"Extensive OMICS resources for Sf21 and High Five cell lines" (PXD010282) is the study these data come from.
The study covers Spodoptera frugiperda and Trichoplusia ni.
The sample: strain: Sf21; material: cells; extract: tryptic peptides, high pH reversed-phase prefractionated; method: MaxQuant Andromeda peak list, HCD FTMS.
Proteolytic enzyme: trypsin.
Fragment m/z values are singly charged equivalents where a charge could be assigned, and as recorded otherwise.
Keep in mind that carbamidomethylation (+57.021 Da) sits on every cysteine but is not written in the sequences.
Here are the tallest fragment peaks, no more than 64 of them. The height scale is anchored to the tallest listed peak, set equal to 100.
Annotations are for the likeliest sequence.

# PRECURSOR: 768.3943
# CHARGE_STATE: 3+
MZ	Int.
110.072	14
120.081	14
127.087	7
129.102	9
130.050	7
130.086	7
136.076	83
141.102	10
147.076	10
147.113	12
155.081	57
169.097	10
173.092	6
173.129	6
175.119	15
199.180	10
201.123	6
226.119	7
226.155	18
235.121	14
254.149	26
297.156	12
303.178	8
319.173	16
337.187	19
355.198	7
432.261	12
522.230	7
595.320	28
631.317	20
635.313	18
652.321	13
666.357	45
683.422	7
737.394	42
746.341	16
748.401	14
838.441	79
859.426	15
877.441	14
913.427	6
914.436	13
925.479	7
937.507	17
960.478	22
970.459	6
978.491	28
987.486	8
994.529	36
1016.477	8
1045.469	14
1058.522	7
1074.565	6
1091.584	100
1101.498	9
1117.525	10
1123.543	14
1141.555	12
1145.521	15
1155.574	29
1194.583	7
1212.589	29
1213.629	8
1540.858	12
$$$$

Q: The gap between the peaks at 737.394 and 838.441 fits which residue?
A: The separation is 101.047, consistent with threonine (T) at residue mass 101.048.

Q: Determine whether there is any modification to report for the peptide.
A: Negative.

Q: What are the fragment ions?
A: 110.072 H immonium, 127.087 internal-PG-CO, 136.076 Y immonium, 141.102 internal-AP-CO, 155.081 internal-PG, 169.097 internal-AP, 173.092 internal-TA, 173.129 internal-VT-CO, 175.119 y_1+, 201.123 internal-VT, 226.119 internal-APG, 235.121 internal-PH, 254.149 internal-PGV, 319.173 y_3+, 355.198 internal-PGVT, 432.261 y_4+, 522.230 b_5+, 595.320 y_5+, 635.313 b_6+, 666.357 y_6+, 737.394 y_7+, 748.401 b_7+, 838.441 y_8+, 859.426 b_8-H2O+, 877.441 b_8+, 937.507 y_9+, 960.478 b_9-H2O+, 978.491 b_9+, 994.529 y_10+, 1074.565 y_11-NH3+, 1091.584 y_11+, 1123.543 b_10-H2O+, 1141.555 b_10+, 1194.583 b_11-H2O+, 1212.589 b_11+

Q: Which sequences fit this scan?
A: ASEPHLLETYAPGVTAAYIGSR
ID confidence: 99%
Not ruled out: n/a

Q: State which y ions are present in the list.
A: y1, y3, y4, y5, y6, y7, y8, y9, y10 and y11.

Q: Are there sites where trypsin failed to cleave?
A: None.